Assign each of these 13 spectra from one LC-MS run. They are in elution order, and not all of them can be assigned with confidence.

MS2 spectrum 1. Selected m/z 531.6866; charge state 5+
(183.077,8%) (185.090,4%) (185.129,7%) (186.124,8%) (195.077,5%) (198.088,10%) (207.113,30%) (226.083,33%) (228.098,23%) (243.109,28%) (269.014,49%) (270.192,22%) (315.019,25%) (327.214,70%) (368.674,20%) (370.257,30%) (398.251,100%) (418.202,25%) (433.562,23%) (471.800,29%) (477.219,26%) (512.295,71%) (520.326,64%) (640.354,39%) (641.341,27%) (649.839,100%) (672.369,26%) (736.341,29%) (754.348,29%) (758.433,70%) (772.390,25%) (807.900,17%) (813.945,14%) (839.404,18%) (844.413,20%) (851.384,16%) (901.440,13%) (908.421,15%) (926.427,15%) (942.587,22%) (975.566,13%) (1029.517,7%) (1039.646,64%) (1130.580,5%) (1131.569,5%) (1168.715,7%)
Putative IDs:
  RLGANQENQQPNHQPPGKKPFLR - highly likely, 90%
Molecular formula: C115H184N40O33 | Share of listed intensity explained: 50% | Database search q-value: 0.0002 | Protein's organism: Mus musculus
Peak labels: y8 (942.587) | y8^2 (471.800) | y9 (1039.646) | y9^2 (520.326) | y13^2 (758.433) | b2 (270.192) | b3 (327.214) | b4 (398.251) | b5 (512.295) | b6 (640.354) | y14-17^2 (813.945) | a4 (370.257) | GK internal (186.124) | NQ internal (243.109) | QPNH internal (477.219)
Further peaks fit a co-eluting peptide: ATPRPDSNSLASSAPATKDNPDGKQK, 5+, precursor 531.47. Ions: y6 (672.369) | b8 (839.404) | y8 (901.440) | y10 (1130.580)

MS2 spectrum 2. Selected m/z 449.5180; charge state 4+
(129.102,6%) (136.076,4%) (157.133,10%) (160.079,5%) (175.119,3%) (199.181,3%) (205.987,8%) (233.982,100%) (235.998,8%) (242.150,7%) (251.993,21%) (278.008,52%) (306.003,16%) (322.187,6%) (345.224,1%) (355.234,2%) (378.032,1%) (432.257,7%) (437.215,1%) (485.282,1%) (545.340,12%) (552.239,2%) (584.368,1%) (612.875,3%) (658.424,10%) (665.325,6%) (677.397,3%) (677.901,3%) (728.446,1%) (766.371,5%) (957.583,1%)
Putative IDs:
  AISGLEGPLTKKPWLGK - highly likely, 90%
Molecular formula: C84H139N21O22 | Share of listed intensity explained: 9% | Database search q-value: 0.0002 | Protein's organism: Mus musculus
Peak labels: y6 (728.446) | y8 (957.583) | y10^2 (584.368) | y11^2 (612.875) | y12^2 (677.397) | y1-18 (129.102) | y4-18 (485.282) | a2 (157.133) | y12^2 isotope (677.901)

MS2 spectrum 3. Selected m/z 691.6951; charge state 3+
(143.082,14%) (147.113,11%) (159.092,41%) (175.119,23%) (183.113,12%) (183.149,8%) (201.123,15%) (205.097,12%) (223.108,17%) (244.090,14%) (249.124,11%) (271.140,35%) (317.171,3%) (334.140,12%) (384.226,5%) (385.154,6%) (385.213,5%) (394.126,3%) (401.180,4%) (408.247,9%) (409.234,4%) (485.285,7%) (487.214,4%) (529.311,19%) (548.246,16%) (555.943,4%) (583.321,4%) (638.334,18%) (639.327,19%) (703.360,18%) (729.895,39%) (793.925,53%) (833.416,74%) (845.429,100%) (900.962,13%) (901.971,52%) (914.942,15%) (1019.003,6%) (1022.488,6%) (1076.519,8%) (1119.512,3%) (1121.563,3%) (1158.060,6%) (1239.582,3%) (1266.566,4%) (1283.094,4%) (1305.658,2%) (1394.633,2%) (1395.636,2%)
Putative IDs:
  AAQLCGAGMAAVVDKIRENR - highly likely, 90%
Molecular formula: C85H149N29O27S2 | Share of listed intensity explained: 43% | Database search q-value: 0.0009 | Protein's organism: Mus musculus
Peak labels: y1 (175.119) | y6^2 (408.247) | y13^2 (729.895) | y15^2 (793.925) | y16^2 (845.429) | y17^2 (901.971) | b2 (143.082) | b3 (271.140) | b4 (384.226) | y3-17 (401.180)

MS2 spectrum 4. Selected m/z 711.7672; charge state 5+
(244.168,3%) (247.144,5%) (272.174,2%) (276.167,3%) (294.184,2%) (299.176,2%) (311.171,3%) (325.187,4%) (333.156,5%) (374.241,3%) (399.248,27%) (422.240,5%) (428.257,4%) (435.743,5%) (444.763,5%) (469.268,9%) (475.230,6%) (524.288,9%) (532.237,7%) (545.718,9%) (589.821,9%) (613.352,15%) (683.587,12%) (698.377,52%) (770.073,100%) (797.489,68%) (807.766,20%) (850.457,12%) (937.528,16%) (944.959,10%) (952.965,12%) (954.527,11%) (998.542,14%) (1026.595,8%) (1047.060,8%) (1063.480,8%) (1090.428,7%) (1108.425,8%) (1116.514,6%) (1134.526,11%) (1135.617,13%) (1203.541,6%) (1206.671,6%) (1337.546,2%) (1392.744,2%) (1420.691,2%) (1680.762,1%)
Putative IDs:
  FGQAATMEGIGAIGGTPPAFNRPAPGAEFAPNKRR - highly likely, 90%
Molecular formula: C157H244N48O45S | Share of listed intensity explained: 49% | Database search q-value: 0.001 | Protein's organism: Mus musculus
Peak labels: y7^2 (444.763) | y18^2 (998.542) | y19^2 (1047.060) | y19^3 (698.377) | y22^3 (770.073) | y23^3 (807.766) | y25^3 (850.457) | b3 (333.156) | b5 (475.230) | b11 (1063.480) | b12 (1134.526) | y13-18 (1392.744) | b12-18 (1116.514) | NKR internal (399.248)
Further peaks fit a co-eluting peptide: AGPPVPASHIAPTPVQPPMIR, 3+, precursor 711.73. Ions: b5 (422.240) | y5 (613.352) | y8 (937.528) | y11 (1206.671)

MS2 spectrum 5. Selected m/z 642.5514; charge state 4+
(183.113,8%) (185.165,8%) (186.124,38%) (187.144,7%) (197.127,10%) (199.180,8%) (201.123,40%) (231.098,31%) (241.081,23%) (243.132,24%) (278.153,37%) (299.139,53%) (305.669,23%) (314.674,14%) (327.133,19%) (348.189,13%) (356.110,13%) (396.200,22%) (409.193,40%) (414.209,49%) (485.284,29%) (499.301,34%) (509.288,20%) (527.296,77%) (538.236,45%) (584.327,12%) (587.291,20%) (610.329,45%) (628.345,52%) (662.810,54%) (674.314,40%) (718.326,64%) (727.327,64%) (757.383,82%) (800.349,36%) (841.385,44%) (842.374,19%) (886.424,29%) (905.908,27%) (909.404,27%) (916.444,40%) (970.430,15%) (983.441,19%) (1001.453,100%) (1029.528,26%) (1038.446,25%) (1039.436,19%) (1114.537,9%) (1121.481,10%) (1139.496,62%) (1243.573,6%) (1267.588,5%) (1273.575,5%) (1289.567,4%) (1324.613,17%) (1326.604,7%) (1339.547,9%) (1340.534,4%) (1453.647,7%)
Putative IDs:
  ERQITEEDLEGKTEEEIEMMK - almost certain, 99%
Molecular formula: C105H175N27O43S2 | Share of listed intensity explained: 71% | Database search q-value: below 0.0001 | Protein's organism: Mus musculus
Peak labels: y2 (278.153) | y3 (409.193) | y4 (538.236) | y7 (909.404) | y8 (1038.446) | y9 (1139.496) | y10 (1267.588) | y11 (1324.613) | y11^2 (662.810) | y12 (1453.647) | y12^2 (727.327) | y14^2 (841.385) | y15^2 (905.908) | y16^2 (970.430) | b3 (414.209) | b4 (527.296) | b5 (628.345) | b5^2 (314.674) | b6 (757.383) | b7 (886.424) | b8 (1001.453) | b9 (1114.537) | b10 (1243.573) | y9-18 (1121.481) | y12-18^2 (718.326) | b3-18 (396.200) | b5-18 (610.329) | b5-18^2 (305.669) | b8-18 (983.441) | a4 (499.301) | GK internal (186.124) | TE internal (231.098) | LE internal (243.132)

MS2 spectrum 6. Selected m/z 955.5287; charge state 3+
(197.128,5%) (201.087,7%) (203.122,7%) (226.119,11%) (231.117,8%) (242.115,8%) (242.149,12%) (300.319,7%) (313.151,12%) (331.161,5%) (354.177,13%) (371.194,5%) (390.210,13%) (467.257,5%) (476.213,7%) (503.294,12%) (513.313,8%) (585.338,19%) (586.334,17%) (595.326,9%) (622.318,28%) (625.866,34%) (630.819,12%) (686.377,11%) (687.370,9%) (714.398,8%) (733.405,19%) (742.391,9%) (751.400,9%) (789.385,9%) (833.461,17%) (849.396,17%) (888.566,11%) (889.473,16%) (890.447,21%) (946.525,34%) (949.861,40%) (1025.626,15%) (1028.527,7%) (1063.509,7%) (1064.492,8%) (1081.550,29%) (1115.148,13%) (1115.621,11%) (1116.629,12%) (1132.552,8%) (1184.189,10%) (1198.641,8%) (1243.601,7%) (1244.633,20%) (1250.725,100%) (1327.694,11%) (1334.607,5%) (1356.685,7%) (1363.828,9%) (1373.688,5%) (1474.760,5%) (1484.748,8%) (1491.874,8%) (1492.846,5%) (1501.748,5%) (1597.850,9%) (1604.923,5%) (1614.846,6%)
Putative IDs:
  QLEQHGLTPQQIQIPQHTTLAIITR - highly likely, 90%
Molecular formula: C126H210N38O38 | Share of listed intensity explained: 55% | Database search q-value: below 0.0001 | Protein's organism: Mus musculus
Peak labels: y8 (888.566) | y9 (1025.626) | y9^2 (513.313) | y11 (1250.725) | y11^2 (625.866) | y12 (1363.828) | y13 (1491.874) | y14 (1604.923) | y20^2 (1115.148) | b2 (242.149) | b3 (371.194) | b10 (1132.552) | b11^2 (630.819) | b12^2 (687.370) | b13 (1501.748) | b13^2 (751.400) | b14 (1614.846) | b7-17 (789.385) | b8-17 (890.447) | b11-17 (1243.601) | b11-17^2 (622.318) | b12-17 (1356.685) | b13-17 (1484.748) | b13-18^2 (742.391) | b14-17 (1597.850) | b19-17^2 (1081.550) | precursor-17^3 (949.861) | PQ internal (226.119) | PQQ internal (354.177)

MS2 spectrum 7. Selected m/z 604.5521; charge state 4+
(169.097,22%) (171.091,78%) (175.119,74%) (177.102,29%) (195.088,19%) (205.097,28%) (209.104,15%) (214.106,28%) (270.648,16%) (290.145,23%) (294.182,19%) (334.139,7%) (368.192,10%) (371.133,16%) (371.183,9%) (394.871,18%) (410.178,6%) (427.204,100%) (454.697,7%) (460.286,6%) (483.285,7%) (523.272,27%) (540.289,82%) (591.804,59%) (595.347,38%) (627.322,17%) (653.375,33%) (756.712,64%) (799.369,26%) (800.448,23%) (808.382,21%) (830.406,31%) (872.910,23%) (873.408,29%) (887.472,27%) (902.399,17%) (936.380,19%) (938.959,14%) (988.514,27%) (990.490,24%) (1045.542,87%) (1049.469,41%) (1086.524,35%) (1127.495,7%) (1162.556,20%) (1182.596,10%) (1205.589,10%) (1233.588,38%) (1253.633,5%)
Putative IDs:
  FGEMERDALLAHGTSFLLHDR - almost certain, 99%
Molecular formula: C106H163N31O32S | Share of listed intensity explained: 76% | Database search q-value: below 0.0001 | Protein's organism: Mus musculus
Peak labels: y1 (175.119) | y2 (290.145) | y3 (427.204) | y3^2 (214.106) | y4 (540.289) | y4^2 (270.648) | y5 (653.375) | y6 (800.448) | y7 (887.472) | y8 (988.514) | y9 (1045.542) | y9^2 (523.272) | y10 (1182.596) | y10^2 (591.804) | y10^3 (394.871) | y11 (1253.633) | y11^2 (627.322) | y20^3 (756.712) | b2 (205.097) | b3 (334.139) | b8 (936.380) | b9 (1049.469) | b10 (1162.556) | b11 (1233.588) | b15^2 (808.382) | y3-17 (410.178) | b15-18^2 (799.369) | b16-18^2 (872.910) | b16-17^2 (873.408) | a2 (177.102) | a11 (1205.589) | HG internal (195.088) | AH internal (209.104)

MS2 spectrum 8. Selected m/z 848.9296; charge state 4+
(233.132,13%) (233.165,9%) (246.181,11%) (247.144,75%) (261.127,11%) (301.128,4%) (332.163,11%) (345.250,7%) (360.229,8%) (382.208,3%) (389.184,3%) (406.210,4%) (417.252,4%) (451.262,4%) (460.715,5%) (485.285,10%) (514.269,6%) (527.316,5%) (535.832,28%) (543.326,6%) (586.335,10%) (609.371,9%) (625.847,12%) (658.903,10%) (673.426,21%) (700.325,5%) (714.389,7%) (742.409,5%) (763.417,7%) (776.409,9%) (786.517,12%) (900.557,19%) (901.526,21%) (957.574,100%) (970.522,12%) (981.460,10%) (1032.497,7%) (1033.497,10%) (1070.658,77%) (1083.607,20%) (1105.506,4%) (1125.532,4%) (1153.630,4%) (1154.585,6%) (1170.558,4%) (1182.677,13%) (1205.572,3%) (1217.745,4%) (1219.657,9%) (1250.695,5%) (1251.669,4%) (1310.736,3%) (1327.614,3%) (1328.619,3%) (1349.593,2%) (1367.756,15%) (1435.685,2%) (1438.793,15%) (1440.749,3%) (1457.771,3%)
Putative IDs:
  TNNHIGGGAFGVDSPGLYANSLPPGATAAAAPGTLR - about even, 60%
  none of these - about even, 40%
Peak labels: y5 (543.326) | y13 (1153.630) | y14 (1250.695) | y14^2 (625.847) | b12 (1125.532) | b14 (1327.614) | b14 isotope (1328.619)

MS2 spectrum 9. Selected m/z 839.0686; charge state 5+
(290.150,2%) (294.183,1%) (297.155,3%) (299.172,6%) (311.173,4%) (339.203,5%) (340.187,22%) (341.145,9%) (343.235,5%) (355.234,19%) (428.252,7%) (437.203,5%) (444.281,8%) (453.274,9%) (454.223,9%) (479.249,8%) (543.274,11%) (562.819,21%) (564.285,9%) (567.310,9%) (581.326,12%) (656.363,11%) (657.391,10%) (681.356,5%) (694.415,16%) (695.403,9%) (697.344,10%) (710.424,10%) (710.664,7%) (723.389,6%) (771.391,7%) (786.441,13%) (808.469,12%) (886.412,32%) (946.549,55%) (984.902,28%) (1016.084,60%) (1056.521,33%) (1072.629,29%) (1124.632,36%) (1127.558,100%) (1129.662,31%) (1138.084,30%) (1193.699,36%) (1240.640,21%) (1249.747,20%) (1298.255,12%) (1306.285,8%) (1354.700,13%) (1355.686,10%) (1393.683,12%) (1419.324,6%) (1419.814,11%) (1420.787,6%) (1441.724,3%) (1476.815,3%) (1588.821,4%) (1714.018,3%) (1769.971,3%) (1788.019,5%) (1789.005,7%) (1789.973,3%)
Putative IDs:
  GKEIDIDDVAAINPELLQLLPLRPKDSLPLQENVTVPK - highly likely, 90%
Molecular formula: C188H316N48O59 | Share of listed intensity explained: 69% | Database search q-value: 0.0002 | Protein's organism: Mus musculus
Peak labels: y3 (343.235) | y4 (444.281) | y6 (657.391) | y7 (786.441) | y10 (1124.632) | y10^2 (562.819) | y18^2 (1016.084) | y19^2 (1072.629) | y22^2 (1249.747) | y23^2 (1306.285) | y25^2 (1419.324) | y25^3 (946.549) | b4 (428.252) | b5 (543.274) | b6 (656.363) | b7 (771.391) | b8 (886.412) | b10 (1056.521) | b11 (1127.558) | b11^2 (564.285) | b12 (1240.640) | b13 (1354.700) | b3-18 (297.155) | AIN internal (299.172) | PLQ internal (339.203) | PEL internal (340.187) | NPE internal (341.145) | LLQ internal (355.234) | PELL internal (453.274) | PELLQ internal (581.326) | PLQENV internal (681.356) | PELLQL internal (694.415) | y25^2 isotope (1419.814)

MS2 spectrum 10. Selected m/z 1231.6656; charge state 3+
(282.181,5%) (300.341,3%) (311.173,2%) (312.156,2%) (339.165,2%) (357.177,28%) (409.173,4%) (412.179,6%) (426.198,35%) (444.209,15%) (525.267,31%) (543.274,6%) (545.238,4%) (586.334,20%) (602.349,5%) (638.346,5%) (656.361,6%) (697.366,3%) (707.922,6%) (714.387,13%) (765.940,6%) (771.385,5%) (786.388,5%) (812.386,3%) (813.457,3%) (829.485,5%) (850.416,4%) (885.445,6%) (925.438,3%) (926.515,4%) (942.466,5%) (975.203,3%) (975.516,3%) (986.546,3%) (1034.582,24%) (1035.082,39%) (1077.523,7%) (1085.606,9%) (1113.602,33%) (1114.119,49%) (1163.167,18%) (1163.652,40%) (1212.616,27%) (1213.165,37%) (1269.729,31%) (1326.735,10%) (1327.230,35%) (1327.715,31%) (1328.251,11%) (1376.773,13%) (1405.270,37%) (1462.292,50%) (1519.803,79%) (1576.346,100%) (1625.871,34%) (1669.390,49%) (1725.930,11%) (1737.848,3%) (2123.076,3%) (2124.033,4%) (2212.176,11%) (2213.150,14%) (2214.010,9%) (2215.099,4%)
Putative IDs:
  DQLSVLDNGVDIVVGTPGRLDDLVSTGKLNLSQVR - highly likely, 90%
Molecular formula: C158H270N46O55 | Share of listed intensity explained: 26% | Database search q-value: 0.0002 | Protein's organism: Mus musculus
Peak labels: y7 (829.485) | y13^2 (707.922) | y19^2 (1034.582) | y21^2 (1113.602) | y22^2 (1163.167) | y25^2 (1326.735) | b3 (357.177) | b4 (444.209) | b5 (543.274) | b6 (656.361) | b7 (771.385) | b8 (885.445) | b9 (942.466) | b3-18 (339.165) | b4-18 (426.198) | b5-18 (525.267) | b6-18 (638.346) | b9-17 (925.438) | y19^2 isotope (1035.082)

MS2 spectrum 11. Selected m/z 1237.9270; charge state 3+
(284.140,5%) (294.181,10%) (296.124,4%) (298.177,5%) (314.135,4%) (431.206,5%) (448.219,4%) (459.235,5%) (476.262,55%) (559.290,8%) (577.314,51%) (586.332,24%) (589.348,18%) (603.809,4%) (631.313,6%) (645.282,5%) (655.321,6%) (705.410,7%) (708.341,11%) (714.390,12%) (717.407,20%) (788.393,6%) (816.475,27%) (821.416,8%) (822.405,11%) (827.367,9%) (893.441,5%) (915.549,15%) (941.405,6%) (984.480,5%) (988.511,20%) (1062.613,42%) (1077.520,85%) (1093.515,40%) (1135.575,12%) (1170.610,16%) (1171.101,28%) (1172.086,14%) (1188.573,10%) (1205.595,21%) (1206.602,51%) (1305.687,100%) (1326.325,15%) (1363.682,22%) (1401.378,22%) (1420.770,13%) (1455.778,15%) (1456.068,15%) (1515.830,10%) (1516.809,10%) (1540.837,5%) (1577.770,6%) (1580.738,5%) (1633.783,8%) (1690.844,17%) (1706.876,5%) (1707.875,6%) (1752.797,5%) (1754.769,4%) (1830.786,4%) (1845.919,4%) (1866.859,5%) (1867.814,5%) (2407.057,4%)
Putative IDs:
  KIGYNPDTVAFVPISGWNGDNM(ox)LEPSANMPWFK - highly likely, 90%
Molecular formula: C170H247N41O49S2 | Share of listed intensity explained: 43% | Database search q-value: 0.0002 | Protein's organism: Mus musculus
Peak labels: y2 (294.181) | y4 (577.314) | y5 (708.341) | y6 (822.405) | y7 (893.441) | y9 (1077.520) | y13 (1580.738) | y15 (1752.797) | y21 (2407.057) | b7 (788.393) | b9 (988.511) | b11 (1206.602) | b11^2 (603.809) | b12 (1305.687) | b14 (1515.830) | b17 (1845.919) | y10-18 (1188.573) | b5-17 (559.290) | PDT-18 internal (296.124) | PIS internal (298.177) | PDT internal (314.135) | PWF internal (431.206) | IGYN internal (448.219) | PDTVAF internal (631.313) | PISGWN internal (655.321)

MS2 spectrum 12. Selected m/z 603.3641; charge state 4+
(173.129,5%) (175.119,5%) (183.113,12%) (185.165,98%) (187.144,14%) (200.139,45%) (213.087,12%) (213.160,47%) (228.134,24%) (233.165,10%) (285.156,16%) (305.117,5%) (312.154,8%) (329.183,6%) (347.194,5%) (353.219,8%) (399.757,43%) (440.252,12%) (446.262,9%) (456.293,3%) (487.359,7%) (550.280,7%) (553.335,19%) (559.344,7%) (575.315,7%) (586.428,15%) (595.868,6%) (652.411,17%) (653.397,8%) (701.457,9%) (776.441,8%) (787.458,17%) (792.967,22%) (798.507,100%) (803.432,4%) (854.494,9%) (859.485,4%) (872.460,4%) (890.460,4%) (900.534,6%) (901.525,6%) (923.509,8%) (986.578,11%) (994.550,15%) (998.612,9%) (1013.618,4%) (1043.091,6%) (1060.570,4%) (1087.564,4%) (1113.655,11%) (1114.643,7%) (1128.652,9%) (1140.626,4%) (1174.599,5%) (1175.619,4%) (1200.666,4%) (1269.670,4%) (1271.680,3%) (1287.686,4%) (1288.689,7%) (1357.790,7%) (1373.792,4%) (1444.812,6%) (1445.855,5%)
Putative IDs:
  IVLNGIDLKAFLDSLPDVKIVK - highly likely, 90%
Molecular formula: C113H192N26O31 | Share of listed intensity explained: 60% | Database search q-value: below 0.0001 | Protein's organism: Mus musculus
Peak labels: y4 (487.359) | y5 (586.428) | y6 (701.457) | y7 (798.507) | y7^2 (399.757) | y8^2 (456.293) | y9 (998.612) | y10 (1113.655) | y12 (1373.792) | y19^2 (1043.091) | b2 (213.160) | a2 (185.165) | KA internal (200.139) | PD internal (213.087) | LN internal (228.134) | LNG internal (285.156) | PDV internal (312.154) | PDVK internal (440.252) | PDVKI internal (553.335)

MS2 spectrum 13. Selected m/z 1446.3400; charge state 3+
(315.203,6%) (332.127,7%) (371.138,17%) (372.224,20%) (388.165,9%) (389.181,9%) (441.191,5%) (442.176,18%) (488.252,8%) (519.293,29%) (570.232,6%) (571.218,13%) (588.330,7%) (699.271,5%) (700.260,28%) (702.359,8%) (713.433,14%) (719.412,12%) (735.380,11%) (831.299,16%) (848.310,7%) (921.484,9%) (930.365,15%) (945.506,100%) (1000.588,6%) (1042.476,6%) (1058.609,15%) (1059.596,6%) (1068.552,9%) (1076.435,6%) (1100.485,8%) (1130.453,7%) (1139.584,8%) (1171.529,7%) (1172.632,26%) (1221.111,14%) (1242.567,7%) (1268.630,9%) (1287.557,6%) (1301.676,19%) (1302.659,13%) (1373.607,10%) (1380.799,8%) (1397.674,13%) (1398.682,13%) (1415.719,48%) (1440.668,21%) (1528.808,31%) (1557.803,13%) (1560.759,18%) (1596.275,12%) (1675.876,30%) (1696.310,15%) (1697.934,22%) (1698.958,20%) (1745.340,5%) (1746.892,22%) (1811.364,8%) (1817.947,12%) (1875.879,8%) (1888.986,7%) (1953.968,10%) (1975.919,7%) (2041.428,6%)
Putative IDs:
  QQMAEEMVEAAGEDERELAAEMAAAFLNENLPESIFGAPK - highly likely, 90%
Molecular formula: C185H290N48O66S3 | Share of listed intensity explained: 59% | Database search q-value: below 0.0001 | Protein's organism: Mus musculus
Peak labels: y3 (315.203) | y4 (372.224) | y5 (519.293) | y7 (719.412) | y9 (945.506) | y11 (1172.632) | y12 (1301.676) | y13 (1415.719) | y14 (1528.808) | y15 (1675.876) | y17 (1817.947) | y18 (1888.986) | y33^2 (1745.340) | b3 (388.165) | b9 (1076.435) | y13-17 (1398.682) | b3-17 (371.138) | b4-18 (441.191) | b4-17 (442.176) | b5-18 (570.232) | b5-17 (571.218) | b6-18 (699.271) | b6-17 (700.260) | b7-17 (831.299) | b8-17 (930.365) | b10-17 (1130.453) | b24-17^2 (1287.557) | precursor-17^3 (1440.668) | MAE internal (332.127)

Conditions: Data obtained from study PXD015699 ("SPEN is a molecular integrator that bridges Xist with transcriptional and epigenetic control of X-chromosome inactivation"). The sample was prepared from Mus musculus. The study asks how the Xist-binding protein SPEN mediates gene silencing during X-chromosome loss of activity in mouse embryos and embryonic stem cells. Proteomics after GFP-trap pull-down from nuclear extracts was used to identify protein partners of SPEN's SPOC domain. Sample details: material: nuclear extract; extract: GFP-trap immunoprecipitate. Cleaved with trypsin. Spectra were recorded on Q Exactive HF-X using HCD fragmentation.